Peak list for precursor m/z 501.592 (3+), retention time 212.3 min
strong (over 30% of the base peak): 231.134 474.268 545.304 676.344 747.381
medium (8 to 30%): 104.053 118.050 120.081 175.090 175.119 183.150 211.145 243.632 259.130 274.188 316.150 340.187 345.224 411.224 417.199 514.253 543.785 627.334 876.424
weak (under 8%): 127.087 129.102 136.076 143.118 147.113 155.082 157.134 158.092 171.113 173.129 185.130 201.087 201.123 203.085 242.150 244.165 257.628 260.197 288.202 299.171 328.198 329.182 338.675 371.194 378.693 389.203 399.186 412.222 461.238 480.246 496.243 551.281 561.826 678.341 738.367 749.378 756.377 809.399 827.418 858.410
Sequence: [Acetyl]-SLGTP[Oxidation]LEAMAEAVR
Conf.: possible, 40%
Not ruled out: none close
Precursor neutral mass: 1501.754 Da
Matched peaks:
mz,ion
104.053,Imm-M
143.118,internal LG-CO
158.092,y(1)-NH3
171.113,internal LG
175.090,internal AM-CO
175.119,y(1)
201.087,internal EA
203.085,internal AM
274.188,y(2)
328.198,y(3)-NH3
338.675,y(6) 2+
345.224,y(3)
371.194,internal AEAV
474.268,y(4)
496.243,b(5)-H2O
514.253,b(5)
545.304,y(5)
627.334,b(6)
676.344,y(6)
738.367,b(7)-H2O
747.381,y(7)
756.377,b(7)
809.399,b(8)-H2O
827.418,b(8)
858.410,y(8)-H2O
876.424,y(8)

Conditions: Experimental condition: organism: Synechococcus; treatment: cyanophage infection. Digestion enzyme: trypsin. Mass spectrometer Q Exactive, fragmentation HCD.